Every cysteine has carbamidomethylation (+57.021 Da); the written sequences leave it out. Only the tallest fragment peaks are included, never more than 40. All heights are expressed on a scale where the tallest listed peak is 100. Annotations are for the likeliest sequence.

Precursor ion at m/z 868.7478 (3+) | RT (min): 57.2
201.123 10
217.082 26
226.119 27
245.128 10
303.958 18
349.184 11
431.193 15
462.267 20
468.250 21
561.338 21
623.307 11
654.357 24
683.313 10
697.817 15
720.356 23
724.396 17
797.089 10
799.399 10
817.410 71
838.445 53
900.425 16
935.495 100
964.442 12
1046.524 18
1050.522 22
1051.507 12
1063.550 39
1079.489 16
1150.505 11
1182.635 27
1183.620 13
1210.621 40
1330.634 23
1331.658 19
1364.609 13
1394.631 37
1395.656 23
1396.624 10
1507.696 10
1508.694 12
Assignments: 217.082 int. DT, 226.119 int. PQ, 245.128 int. FP, 431.193 int. PFAD, 468.250 b9^2+, 623.307 y5, 654.357 b6, 697.817 y12^2+, 720.356 y6, 799.399 y7-H2O, 817.410 y7, 838.445 b8, 935.495 b9, 964.442 y8, 1046.524 b10-NH3, 1063.550 b10, 1150.505 y10, 1210.621 b11, 1330.634 y12-CH4SO, 1394.631 y12
Leading candidate: VRAEPTPSPQFPFADM[+15.9949]PPPDTYK [0.90]
Matched intensity: 65%
Cleavages seen: 10 of 22
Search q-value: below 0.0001
Source protein: Titin (Ttn, A2ASS6)
Protein positions: 872-894
Organism: Mus musculus
Measured neutral mass: 2603.222 Da
Order not shown by the fragments: V1-T6, P7-S8, P12-F13, A14-D15, P19-K23

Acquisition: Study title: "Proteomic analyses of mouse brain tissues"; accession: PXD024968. Origin (species): Mus musculus. Protease used: trypsin. The instrument in this experiment was Q Exactive HF; ions were fragmented by HCD.